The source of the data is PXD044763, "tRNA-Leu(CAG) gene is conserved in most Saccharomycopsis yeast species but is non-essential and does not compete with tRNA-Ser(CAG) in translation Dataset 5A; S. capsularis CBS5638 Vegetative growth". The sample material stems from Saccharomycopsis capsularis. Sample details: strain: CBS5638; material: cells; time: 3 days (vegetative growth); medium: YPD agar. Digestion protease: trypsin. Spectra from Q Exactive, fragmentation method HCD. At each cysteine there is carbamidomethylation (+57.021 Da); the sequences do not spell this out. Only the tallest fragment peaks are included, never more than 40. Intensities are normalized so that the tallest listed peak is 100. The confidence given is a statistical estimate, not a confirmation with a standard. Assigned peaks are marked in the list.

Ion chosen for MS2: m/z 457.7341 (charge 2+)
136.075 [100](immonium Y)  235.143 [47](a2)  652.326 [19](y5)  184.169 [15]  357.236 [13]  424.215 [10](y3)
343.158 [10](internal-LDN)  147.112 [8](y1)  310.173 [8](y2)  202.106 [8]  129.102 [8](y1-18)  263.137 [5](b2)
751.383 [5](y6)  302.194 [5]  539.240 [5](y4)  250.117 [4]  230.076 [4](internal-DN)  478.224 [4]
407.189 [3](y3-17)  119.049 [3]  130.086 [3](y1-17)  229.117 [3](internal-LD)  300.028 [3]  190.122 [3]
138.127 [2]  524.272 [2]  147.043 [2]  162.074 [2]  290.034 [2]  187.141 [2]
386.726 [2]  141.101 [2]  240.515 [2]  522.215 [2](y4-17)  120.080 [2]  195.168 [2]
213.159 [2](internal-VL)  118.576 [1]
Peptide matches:
1) YVLDNYK (secure, 98%)
Elemental formula: C43H63N9O13
Calculated monoisotopic mass: 913.4545 Da
Precursor mass error: -1.0 ppm
Matched intensity: 75%
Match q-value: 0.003
From protein: alcohol dehydrogenase (DASC09_031580, A0AAV5QNU6)
Residues: 368-374
Measured neutral mass: 913.454 Da